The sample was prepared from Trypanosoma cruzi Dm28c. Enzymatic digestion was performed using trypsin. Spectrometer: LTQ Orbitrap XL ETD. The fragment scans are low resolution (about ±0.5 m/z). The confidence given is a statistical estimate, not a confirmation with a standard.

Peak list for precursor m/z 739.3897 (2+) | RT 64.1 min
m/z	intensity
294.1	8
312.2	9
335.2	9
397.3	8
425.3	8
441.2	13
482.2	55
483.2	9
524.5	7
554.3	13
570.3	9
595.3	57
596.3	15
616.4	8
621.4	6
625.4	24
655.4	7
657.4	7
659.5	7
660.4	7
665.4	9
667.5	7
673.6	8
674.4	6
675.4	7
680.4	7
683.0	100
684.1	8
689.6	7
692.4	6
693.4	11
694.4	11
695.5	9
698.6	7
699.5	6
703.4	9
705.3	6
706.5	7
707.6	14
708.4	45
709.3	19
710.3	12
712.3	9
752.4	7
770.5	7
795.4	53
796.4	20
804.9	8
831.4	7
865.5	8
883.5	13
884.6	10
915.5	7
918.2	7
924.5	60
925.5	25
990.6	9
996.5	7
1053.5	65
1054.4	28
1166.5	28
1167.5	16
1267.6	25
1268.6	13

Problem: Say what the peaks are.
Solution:
335.2: y2 +C(+57.02)R
482.2: y3 +F
595.3: y4 +L
708.4: y5 +L
795.4: y6 +S
924.5: y7 +E
1053.5: y8 +E
1166.5: y9 +L
1267.6: y10 +T
683.0: y11^2+ +P
312.2: b3 +LPT
425.3: b4 +L
554.3: b5 +E
770.5: b7 +ES
883.5: b8 +L
996.5: b9 +L
294.1: b3-H2O
665.4: b6-H2O
752.4: b7-H2O
865.5: b8-H2O
397.3: a4
655.4: a6
483.2: y3 isotope
596.3: y4 isotope
709.3: y5 isotope
796.4: y6 isotope
925.5: y7 isotope
1054.4: y8 isotope
1167.5: y9 isotope
1268.6: y10 isotope

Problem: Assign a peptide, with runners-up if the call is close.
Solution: {"LPTLEESLLFC(+57.02)R": "99%"}

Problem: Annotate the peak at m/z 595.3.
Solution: m/z 595.3 is due to y4, that is, the last 4 residues (LFCR), charge 1+.

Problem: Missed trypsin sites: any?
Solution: None present.

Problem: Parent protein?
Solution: GP-PDE domain-containing protein (TCDM_09533, V5B577), residues 135 to 146.

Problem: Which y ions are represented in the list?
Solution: y2, y3, y4, y5, y6, y7, y8, y9, y10 and y11.